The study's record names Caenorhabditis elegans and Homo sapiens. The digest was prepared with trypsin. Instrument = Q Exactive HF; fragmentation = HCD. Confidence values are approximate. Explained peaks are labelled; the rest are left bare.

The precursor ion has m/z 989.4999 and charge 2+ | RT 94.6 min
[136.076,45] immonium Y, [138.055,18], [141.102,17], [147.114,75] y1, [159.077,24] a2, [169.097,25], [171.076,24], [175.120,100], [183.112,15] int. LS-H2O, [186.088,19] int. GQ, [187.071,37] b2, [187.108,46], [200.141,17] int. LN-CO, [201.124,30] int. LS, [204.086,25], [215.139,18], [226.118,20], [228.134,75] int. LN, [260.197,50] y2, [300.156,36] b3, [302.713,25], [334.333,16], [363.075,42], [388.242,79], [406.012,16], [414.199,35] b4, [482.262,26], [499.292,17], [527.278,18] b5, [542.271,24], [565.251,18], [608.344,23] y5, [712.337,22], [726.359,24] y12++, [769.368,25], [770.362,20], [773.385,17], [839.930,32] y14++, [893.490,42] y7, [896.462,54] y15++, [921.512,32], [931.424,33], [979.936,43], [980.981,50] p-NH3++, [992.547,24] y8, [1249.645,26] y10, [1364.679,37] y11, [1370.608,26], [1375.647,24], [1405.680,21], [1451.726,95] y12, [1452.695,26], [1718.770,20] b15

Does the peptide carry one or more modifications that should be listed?
No reportable modification.

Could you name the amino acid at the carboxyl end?
Residue: lysine (K).

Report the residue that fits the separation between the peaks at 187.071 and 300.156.
Delta = 113.085; match: leucine or isoleucine (L/I) (residue mass 113.084).

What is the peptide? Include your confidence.
GELNLSDEQVREYGQLK
Assignment confidence: 0.99

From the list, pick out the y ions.
y1, y2, y5, y7, y8, y10, y11, y12, y14 and y15.

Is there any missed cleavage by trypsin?
1 in total, after R11.